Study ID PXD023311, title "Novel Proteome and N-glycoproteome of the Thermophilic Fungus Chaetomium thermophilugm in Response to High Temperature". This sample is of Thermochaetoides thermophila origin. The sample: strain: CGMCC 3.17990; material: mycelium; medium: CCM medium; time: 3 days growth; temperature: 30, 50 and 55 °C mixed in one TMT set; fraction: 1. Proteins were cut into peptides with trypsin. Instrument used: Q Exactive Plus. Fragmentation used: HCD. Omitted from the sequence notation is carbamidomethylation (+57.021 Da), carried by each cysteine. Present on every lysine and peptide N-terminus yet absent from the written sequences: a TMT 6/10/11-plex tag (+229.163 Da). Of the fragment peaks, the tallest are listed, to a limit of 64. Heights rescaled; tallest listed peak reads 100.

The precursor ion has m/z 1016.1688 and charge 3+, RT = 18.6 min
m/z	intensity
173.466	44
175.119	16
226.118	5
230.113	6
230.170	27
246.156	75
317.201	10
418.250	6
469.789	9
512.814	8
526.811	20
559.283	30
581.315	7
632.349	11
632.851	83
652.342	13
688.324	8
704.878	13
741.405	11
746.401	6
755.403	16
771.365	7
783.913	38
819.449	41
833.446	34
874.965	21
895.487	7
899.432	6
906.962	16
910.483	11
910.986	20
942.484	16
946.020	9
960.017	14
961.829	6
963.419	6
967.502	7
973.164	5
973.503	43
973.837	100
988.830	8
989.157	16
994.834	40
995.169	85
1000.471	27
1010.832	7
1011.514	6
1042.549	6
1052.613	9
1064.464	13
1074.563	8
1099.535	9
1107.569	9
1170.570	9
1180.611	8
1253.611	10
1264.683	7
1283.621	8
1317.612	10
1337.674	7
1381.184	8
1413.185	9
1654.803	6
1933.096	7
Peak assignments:
- y1 +R, 175.119
- y2 +A, 246.156
- y5 +PTD, 559.283
- y6 +E, 688.324
- y8 +QM[Oxidation], 963.419
- y9 +T, 1064.464
- b1 +S, 317.201
- b2 +T, 418.250
- b3 +Y, 581.315
- b4^2 +K, 469.789
- b5 +N, 1052.613
- b5^2, 526.811
- b7 +PD, 1264.683
- b7^2, 632.851
- b9^2 +GS, 704.878
- b10^2 +T, 755.403
- b11^2 +G, 783.913
- b12^2 +V, 833.446
- b13^2 +M[Oxidation], 906.962
- b14^2 +A, 942.484
- b16^2 +VT, 1042.549
- y7-64, 771.365
- y9-64, 1000.471
- y10-64, 1099.535
- y11-64, 1170.570
- y12-64, 1317.612
- b10-18^2, 746.401
- precursor-64^3, 994.834
- tag ion, 230.170
- precursor-64^3 M+1, 995.169
Candidate sequences:
* STYKNPDGSTGVM[Oxidation]AVTQM[Oxidation]EPTDAR 99%
Elemental formula: C121[13C]8H210N32[15N]2O46S2 | Precursor error: +1.9 ppm | Matched intensity: 57% | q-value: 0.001 | From protein: Aminopeptidase (CTHT_0067310, G0SGR7) | Protein positions: 131-154 | Measured neutral mass: 3045.485 Da | Residues whose order the peaks leave open: P6-D7, G8-S9, Q17-M18, P20-D22